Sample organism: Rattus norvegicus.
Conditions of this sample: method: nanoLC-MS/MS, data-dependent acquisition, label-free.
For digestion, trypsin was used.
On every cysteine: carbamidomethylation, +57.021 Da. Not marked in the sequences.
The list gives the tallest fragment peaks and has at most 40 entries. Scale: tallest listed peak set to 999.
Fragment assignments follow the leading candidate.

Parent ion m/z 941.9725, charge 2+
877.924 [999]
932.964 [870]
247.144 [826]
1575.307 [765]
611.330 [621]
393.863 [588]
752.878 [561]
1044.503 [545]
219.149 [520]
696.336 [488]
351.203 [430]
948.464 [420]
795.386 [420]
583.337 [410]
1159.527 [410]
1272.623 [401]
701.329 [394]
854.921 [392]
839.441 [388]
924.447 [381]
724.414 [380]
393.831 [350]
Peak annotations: 351.203: y_3+ +GFK; 1044.503: y_9+; 1159.527: y_10+ +D; 1272.623: y_11+ +I; 247.144: b_2+ +VF; 611.330: b_5+ +VQH; 724.414: b_6+ +I; 839.441: b_7+ +D; 795.386: b_14++; 696.336: y_12-H2O++; 701.329: b_12-H2O++; 219.149: a_2+; 583.337: a_5+; 932.964: precursor-H2O++
Proposed peptide: VFVQHIDVLENSLGFK with a calcium ion in place of two protons (+37.947 Da); the site is not settled (confidence 40%)